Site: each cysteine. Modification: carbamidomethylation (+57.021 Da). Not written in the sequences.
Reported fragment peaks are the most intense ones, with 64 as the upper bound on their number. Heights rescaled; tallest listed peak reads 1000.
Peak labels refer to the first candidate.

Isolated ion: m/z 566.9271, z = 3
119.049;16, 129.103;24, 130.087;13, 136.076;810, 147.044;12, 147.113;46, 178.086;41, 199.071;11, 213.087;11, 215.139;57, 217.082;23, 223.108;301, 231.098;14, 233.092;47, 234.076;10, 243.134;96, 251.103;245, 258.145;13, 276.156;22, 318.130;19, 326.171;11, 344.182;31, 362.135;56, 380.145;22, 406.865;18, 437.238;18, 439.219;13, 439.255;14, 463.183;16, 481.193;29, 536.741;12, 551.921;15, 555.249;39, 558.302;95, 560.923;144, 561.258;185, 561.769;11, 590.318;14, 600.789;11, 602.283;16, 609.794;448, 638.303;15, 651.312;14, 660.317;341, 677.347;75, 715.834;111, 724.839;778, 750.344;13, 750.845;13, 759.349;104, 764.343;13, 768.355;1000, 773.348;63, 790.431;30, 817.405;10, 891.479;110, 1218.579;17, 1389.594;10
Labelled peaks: y1-H2O = 129.103; y1-NH3 = 130.087; immonium Y = 136.076; y1 = 147.113; internal-SE-H2O = 199.071; internal-ET-H2O = 213.087; internal-SE = 217.082; a2 = 223.108; internal-ET = 231.098; b2-H2O = 233.092; b2 = 251.103; y2-H2O = 258.145; y2 = 276.156; internal-SET = 318.130; b3-H2O = 362.135; b3 = 380.145; y3 = 439.219; b4-H2O = 463.183; b4 = 481.193; parent-H2O 3+ = 560.923; parent-H2O 3+ isotope = 561.258; y9-H2O 2+ = 600.789; y4 = 602.283; y9 2+ = 609.794; y10-H2O 2+ = 651.312; y10 2+ = 660.317; y11-H2O 2+ = 715.834; y11 2+ = 724.839; y12-H2O 2+ = 759.349; y12 2+ = 768.355; y9 = 1218.579
Shortlist:
1. YSETPFSREYYEK (high, 99%)
Elemental formula: C78H107N17O26; Monoisotopic mass: 1697.7573 Da; Mass error: +1.3 ppm; Cleavages seen: 8 of 12; Order not shown by the fragments: P5-E9

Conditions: Fragmentation | HCD. Source: synthetic peptides.